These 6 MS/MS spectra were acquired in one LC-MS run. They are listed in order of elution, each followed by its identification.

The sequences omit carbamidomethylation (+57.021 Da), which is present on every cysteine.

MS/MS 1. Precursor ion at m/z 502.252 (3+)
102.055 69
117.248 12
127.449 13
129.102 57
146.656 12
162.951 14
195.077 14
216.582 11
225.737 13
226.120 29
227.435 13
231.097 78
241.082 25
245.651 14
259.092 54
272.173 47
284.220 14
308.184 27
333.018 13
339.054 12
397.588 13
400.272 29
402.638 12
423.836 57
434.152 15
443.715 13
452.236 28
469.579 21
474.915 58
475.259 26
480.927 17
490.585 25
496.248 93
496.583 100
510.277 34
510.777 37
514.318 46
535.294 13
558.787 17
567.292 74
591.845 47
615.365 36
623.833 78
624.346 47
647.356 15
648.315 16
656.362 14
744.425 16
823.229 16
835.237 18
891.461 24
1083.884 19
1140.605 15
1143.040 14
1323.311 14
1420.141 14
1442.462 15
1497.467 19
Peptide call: EELNKM[Oxidation]ETNKPR - very high, 99%
Mods: oxidation on M6
Peak annotations: a1+ at 102.055, a2+ at 231.097, b2-H2O+ at 241.082, b2+ at 259.092, y2+ at 272.173, y5++ at 308.184, y3+ at 400.272, parent-CH4SO+++ at 480.927, parent-H2O+++ at 496.248, parent-NH3+++ at 496.583, y8++ at 510.277, y8++ 13C at 510.777, y4+ at 514.318, y9-CH4SO++ at 535.294, y9-NH3++ at 558.787, y9++ at 567.292, y5+ at 615.365, y10++ at 623.833

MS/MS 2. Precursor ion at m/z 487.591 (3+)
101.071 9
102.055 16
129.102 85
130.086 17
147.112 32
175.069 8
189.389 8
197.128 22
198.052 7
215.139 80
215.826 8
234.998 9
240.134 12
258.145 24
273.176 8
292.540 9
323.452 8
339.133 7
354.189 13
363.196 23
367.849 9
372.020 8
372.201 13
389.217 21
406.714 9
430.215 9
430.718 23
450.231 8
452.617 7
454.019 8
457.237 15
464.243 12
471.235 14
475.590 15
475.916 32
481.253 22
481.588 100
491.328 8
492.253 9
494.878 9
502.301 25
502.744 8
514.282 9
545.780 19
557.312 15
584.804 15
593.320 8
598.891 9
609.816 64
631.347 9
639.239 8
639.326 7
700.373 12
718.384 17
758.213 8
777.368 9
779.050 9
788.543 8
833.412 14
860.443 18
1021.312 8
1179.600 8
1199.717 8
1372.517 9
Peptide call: EIKEKDSELNQK - very high, 99%
Mods: none
Peak annotations: immonium Q at 101.071, a1+ at 102.055, y1-H2O+ at 129.102, y1-NH3+ at 130.086, y1+ at 147.112, a2+ at 215.139, y2-NH3+ at 258.145, b6-H2O++ at 363.196, b6++ at 372.201, y3+ at 389.217, b7-H2O++ at 406.714, b8-H2O++ at 471.235, y8++ at 481.253, parent-H2O+++ at 481.588, y4+ at 502.301, y9++ at 545.780, b10-H2O++ at 584.804, y10++ at 609.816, y5+ at 631.347, y6-H2O+ at 700.373, y6+ at 718.384, y7+ at 833.412

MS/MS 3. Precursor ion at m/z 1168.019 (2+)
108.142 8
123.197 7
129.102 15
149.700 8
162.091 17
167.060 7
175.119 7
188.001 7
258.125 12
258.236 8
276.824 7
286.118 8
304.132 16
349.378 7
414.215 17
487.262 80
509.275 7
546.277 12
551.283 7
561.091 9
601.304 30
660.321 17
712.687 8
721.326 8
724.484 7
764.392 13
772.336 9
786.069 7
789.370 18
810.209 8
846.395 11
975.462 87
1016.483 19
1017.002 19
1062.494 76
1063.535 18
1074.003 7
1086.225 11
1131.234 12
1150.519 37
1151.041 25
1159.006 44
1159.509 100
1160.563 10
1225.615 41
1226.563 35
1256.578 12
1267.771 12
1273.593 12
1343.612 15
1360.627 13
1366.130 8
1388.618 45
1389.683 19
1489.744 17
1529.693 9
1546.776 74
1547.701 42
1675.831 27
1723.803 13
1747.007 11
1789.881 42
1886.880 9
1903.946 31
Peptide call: [Acetyl]-FNKNNEGTYYSPNYNPQSR - very high, 99%
Mods: acetylation on the N-terminus
Peak annotations: a1+ at 162.091, y1+ at 175.119, b2-H2O+ at 286.118, b2+ at 304.132, b3-H2O+ at 414.215, y4+ at 487.262, y5+ at 601.304, y8+ at 975.462, y9+ at 1062.494, parent-H2O++ at 1159.006, parent-NH3++ at 1159.509, y11+ at 1388.618

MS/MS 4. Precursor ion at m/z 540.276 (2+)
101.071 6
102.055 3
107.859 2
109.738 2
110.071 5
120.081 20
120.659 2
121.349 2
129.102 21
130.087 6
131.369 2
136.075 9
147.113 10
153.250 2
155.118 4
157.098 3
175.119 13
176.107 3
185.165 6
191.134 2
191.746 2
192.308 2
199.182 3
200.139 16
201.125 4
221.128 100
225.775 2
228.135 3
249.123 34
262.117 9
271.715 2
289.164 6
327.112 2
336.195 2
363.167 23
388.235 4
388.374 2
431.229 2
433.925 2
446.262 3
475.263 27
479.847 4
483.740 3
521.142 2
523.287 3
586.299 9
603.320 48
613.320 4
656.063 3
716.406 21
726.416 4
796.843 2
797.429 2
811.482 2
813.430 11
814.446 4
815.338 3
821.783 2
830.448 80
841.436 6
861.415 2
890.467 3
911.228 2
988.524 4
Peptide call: TFNIQSVNR with an M+1 precursor - high, 85%
Mods: none
Peak annotations: immonium Q at 101.071, immonium F at 120.081, y1+ at 175.119, NI-CO internal at 200.139, a2+ at 221.128, NI internal at 228.135, b2+ at 249.123, FN internal at 262.117, y2+ at 289.164, b3+ at 363.167, y3+ at 388.235, y4+ at 475.263, b5-H2O+ at 586.299, y5+ at 603.320, y6+ at 716.406, y7-NH3+ at 813.430, y7+ at 830.448

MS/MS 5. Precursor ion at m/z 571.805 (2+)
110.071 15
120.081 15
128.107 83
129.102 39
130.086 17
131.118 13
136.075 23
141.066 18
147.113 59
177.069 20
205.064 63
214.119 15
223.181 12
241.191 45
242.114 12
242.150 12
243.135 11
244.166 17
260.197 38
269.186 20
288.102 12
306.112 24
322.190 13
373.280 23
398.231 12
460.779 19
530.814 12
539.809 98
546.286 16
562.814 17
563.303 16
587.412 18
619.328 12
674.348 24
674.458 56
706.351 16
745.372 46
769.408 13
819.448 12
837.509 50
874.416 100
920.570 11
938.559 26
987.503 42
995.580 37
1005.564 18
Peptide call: M[Oxidation]GTYSTILIK - high, 90%
Mods: oxidation on M1
Peak annotations: y1-H2O+ at 129.102, y1-NH3+ at 130.086, immonium Y at 136.075, b2-CH4SO+ at 141.066, y1+ at 147.113, a2+ at 177.069, b2+ at 205.064, b3-CH4SO+ at 242.114, y2+ at 260.197, b3-H2O+ at 288.102, b3+ at 306.112, y3+ at 373.280, y8-H2O++ at 460.779, parent-CH4SO++ at 539.809, parent-NH3++ at 563.303, y5+ at 587.412, y7+ at 837.509, y8+ at 938.559, y9+ at 995.580

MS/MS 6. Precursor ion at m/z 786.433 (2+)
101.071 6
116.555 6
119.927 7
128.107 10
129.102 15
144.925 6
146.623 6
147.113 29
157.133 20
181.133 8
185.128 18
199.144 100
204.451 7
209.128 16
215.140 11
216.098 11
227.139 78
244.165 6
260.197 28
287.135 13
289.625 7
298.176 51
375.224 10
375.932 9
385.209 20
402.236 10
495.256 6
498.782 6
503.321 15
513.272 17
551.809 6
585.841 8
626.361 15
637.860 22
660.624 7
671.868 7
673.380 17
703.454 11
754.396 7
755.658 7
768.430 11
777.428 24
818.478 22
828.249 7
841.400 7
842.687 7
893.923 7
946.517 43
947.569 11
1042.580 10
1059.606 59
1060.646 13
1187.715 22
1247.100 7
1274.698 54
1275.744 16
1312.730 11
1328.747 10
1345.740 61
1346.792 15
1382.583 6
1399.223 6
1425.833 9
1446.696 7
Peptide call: [Acetyl]-ALASQLQDSLKDLK - very high, 99%
Mods: acetylation on the N-terminus
Peak annotations: immonium Q at 101.071, y1-H2O+ at 129.102, y1+ at 147.113, LA-CO internal at 157.133, LA internal at 185.128, a2+ at 199.144, b2-H2O+ at 209.128, SQ internal at 216.098, b2+ at 227.139, y2+ at 260.197, ASQ internal at 287.135, b3+ at 298.176, y3+ at 375.224, b4+ at 385.209, b5-H2O+ at 495.256, y4+ at 503.321, b5+ at 513.272, b6+ at 626.361, y11++ at 637.860, y12++ at 673.380, b7+ at 754.396, parent-H2O++ at 777.428, y8+ at 946.517, y9-NH3+ at 1042.580, y9+ at 1059.606, y11+ at 1274.698, y12+ at 1345.740

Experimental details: The sample was prepared from Homo sapiens. Enzyme: trypsin. Fragmentation used: HCD.